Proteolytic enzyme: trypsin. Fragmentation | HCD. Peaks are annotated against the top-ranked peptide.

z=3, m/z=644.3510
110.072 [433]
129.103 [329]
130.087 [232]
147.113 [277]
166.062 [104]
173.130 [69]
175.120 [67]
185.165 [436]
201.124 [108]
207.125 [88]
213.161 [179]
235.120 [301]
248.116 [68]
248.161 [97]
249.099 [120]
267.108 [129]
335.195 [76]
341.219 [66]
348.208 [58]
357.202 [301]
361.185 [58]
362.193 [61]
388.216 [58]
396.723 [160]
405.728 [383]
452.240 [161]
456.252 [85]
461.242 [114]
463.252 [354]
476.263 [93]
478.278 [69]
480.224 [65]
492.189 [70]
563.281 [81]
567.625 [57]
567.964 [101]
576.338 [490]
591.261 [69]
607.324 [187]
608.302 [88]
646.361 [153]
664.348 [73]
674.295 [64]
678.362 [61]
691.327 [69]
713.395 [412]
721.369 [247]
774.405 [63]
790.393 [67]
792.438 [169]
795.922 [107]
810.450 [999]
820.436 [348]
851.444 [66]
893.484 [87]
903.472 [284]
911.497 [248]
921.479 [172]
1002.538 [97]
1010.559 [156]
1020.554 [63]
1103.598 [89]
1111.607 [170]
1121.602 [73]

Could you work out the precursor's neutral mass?
A neutral mass of 1930.031 Da follows from (m/z − 1.00728) × 3.

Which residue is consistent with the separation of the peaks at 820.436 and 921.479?
The gap is 101.043, which matches threonine (T), residue mass 101.048.

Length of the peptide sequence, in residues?
It has 18 residues.

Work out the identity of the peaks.
* 110.072 = Imm-H
* 129.103 = y1-H2O+
* 130.087 = y1-NH3+
* 147.113 = y1+
* 173.130 = int. VT-CO
* 185.165 = a2+
* 201.124 = int. VT
* 207.125 = int. PH-CO
* 213.161 = b2+
* 235.120 = int. PH
* 248.161 = y2+
* 249.099 = int. HE-H2O
* 267.108 = int. HE
* 335.195 = y3+
* 341.219 = b3+
* 357.202 = y7++
* 361.185 = b6++
* 388.216 = y4-H2O+
* 396.723 = y8-H2O++
* 405.728 = y8++
* 452.240 = b8-H2O++
* 456.252 = y9++
* 461.242 = b8++
* 463.252 = y5+
* 476.263 = int. PHLGA
* 478.278 = b4+
* 480.224 = int. HENV
* 576.338 = y6+
* 607.324 = b5+
* 678.362 = b12++
* 713.395 = y7+
* 721.369 = b6+
* 792.438 = y8-H2O+
* 795.922 = y15++
* 810.450 = y8+
* 820.436 = b7+
* 851.444 = y16-NH3++
* 893.484 = y9-H2O+
* 903.472 = b8-H2O+
* 911.497 = y9+
* 921.479 = b8+
* 1002.538 = b9-H2O+
* 1010.559 = y10+
* 1020.554 = b9+
* 1103.598 = b10-H2O+
* 1111.607 = y11+
* 1121.602 = b10+

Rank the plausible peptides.
1. LVQHENVTVTPHLGASTK (prob. 0.99)

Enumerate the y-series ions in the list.
y1, y2, y3, y5, y6, y7, y8, y9, y10, y11 and y15.

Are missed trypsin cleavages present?
Missed cleavages: none.